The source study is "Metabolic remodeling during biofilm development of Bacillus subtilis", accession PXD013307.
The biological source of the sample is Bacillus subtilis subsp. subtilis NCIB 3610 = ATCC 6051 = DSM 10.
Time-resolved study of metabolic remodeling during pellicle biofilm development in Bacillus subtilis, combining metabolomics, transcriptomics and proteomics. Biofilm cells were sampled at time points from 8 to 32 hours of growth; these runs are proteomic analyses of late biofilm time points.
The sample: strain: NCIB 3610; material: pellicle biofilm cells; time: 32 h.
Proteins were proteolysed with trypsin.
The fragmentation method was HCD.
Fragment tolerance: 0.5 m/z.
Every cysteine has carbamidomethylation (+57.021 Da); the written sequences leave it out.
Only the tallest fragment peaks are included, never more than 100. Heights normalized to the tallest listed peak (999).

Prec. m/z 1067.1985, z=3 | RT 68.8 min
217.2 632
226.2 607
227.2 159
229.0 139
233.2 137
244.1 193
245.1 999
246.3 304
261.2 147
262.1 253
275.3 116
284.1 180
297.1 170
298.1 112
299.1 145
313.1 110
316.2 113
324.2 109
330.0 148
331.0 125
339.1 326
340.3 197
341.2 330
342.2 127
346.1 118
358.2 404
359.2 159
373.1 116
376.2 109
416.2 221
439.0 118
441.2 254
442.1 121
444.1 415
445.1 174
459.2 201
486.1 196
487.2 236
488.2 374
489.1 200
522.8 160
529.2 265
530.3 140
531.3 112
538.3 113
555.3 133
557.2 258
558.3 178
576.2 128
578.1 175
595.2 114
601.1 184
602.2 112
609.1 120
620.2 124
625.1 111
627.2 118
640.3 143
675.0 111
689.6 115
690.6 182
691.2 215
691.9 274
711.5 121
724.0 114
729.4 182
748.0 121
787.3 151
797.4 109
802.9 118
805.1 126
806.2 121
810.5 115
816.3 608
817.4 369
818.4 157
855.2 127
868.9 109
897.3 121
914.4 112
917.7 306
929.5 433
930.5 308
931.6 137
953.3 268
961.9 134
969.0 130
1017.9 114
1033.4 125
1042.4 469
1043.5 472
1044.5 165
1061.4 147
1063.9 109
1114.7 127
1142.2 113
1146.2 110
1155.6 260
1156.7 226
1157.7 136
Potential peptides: {"AGAPFITFNCADYYNNPQLLLSQLFGHK": "confident"}
Formula: C148H215N37O41S
Calculated monoisotopic mass: 3198.5597 Da
Source protein: Transcriptional regulatory protein LevR (levR, P23914)
Position in protein: 170-197
Observed mass: 3198.574 Da
Residues whose order the peaks leave open: G2-P4, T7-Y14, N15-Q18, Q23-L24, H27-K28
Labelled peaks: 816.3 is y(7), 1043.5 is y(27)^3+, 1042.4 is y(9), 929.5 is y(8), 444.1 is b(5), 488.2 is y(4), 817.4 is y(7) isotope, 341.2 is y(3), 930.5 is y(8) isotope, 529.2 is a(6), 1155.6 is y(10), 557.2 is b(6), 1156.7 is y(10) isotope, 729.4 is y(6), 284.1 is y(2), 297.1 is b(4), 805.1 is y(14)^2+